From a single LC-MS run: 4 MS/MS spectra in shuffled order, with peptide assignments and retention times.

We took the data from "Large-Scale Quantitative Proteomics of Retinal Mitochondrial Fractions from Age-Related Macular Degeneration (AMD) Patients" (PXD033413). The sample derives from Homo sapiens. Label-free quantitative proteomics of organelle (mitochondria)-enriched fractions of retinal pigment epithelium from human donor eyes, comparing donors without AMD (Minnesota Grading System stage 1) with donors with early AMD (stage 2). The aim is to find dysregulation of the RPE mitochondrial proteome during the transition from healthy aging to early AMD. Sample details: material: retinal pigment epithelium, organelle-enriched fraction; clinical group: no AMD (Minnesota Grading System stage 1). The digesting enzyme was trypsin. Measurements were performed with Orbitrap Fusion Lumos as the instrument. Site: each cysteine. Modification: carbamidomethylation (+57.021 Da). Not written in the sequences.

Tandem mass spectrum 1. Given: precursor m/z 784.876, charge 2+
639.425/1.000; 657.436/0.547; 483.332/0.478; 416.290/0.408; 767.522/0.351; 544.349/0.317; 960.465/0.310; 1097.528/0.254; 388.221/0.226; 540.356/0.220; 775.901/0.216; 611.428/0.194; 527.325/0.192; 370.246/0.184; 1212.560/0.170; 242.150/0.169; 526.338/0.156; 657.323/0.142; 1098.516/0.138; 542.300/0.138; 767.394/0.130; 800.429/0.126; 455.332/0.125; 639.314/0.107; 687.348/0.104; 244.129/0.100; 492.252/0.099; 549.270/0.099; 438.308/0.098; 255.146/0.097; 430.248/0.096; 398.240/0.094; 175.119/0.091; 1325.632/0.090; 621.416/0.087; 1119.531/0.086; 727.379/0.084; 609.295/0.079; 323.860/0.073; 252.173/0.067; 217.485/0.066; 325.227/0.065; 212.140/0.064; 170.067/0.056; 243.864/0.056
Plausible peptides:
1) DKLDHCLQEASPR - 99%
Assignments: 175.119: y1; 244.129: b2; 255.146: y2-NH3; 430.248: y4; 549.270: y9++; 609.295: b5; 687.348: y6; 727.379: y12++; 800.429: y7; 960.465: y8; 1097.528: y9; 1212.560: y10; 1325.632: y11
Elution time: 27.8 minutes

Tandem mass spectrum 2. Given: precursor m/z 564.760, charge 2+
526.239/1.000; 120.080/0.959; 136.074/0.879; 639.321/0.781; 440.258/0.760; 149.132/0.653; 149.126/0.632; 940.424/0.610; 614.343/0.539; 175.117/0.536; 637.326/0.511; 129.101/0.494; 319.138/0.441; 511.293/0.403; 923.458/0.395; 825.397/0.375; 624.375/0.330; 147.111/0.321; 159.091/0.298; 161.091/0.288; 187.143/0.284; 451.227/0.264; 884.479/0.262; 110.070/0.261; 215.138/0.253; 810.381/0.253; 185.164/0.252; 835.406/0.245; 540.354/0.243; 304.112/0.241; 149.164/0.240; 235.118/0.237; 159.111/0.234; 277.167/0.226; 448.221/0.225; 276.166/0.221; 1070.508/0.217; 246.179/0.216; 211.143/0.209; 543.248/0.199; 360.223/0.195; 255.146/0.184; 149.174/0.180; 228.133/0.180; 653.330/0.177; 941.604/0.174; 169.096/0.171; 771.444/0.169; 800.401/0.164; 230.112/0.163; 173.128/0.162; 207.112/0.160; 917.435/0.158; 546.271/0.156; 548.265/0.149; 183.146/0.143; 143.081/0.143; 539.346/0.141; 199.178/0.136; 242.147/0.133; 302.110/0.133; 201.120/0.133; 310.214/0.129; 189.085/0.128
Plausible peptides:
1) TSDWLGYMR - 99%
Assignments: 136.074: imm(Y); 159.091: imm(W); 161.091: a2; 175.117: y1; 189.085: b2; 304.112: b3; 526.239: y4; 639.321: y5; 825.397: y6; 940.424: y7
Probably co-isolated: YPHAAVNGLFLAPAPR (3+), giving 440.258: y4; 511.293: y5; 624.375: y6; 771.444: y7; 810.381: b8; 923.458: b9
Elution time: 78.4 minutes

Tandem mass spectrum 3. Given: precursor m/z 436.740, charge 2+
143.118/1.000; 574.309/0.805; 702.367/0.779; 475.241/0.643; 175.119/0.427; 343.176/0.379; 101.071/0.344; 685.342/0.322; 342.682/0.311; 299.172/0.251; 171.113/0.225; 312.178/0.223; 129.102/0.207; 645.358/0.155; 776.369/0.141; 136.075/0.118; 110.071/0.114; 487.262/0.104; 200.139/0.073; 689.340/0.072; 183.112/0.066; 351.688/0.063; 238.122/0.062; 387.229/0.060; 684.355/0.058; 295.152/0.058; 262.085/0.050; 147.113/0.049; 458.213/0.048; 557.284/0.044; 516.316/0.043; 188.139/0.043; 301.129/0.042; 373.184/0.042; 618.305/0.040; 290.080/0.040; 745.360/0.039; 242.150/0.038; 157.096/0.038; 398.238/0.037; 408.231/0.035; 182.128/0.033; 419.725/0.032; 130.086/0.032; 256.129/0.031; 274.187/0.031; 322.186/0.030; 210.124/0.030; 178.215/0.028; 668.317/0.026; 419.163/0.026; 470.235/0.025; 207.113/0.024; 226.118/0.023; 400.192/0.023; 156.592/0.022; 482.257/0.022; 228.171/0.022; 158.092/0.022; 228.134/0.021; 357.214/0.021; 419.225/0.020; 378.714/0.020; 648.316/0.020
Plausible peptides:
1) GLQVYHR - 99%
Assignments: 101.071: imm(Q); 110.071: imm(H); 136.075: imm(Y); 143.118: a2; 158.092: y1-NH3; 171.113: b2; 175.119: y1; 200.139: internal QV-CO; 228.134: internal QV; 242.150: internal LQ; 295.152: y2-NH3; 299.172: b3; 301.129: internal YH; 312.178: y2; 343.176: y5-NH3++; 351.688: y5++; 398.238: b4; 408.231: y6++; 458.213: y3-NH3; 475.241: y3; 557.284: y4-NH3; 574.309: y4; 685.342: y5-NH3; 702.367: y5
Elution time: 25.0 minutes

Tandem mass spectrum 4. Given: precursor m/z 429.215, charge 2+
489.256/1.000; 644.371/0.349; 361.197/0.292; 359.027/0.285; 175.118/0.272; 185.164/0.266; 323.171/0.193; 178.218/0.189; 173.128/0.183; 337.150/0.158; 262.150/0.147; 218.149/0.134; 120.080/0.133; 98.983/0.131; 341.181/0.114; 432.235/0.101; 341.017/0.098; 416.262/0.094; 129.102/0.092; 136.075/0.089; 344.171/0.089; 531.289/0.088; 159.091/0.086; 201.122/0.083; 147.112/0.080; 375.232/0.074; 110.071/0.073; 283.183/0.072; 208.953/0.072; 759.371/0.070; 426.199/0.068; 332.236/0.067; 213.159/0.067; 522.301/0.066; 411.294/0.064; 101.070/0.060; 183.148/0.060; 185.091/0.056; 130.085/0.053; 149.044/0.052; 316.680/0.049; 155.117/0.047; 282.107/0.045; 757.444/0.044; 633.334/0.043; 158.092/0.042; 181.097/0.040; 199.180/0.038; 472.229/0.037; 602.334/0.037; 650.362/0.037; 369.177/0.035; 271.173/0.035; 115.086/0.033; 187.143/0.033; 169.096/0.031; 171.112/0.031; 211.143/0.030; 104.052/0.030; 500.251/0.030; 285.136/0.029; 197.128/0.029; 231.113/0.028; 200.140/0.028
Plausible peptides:
1) [-17.0265]-QGSIGAWR - 99%
Assignments: 101.070: imm(Q); 158.092: y1-NH3; 159.091: imm(W); 175.118: y1; 341.181: a4; 344.171: y2-NH3; 361.197: y2; 369.177: b4; 426.199: b5; 432.235: y3; 472.229: y4-NH3; 489.256: y4; 602.334: y5
Elution time: 61.8 minutes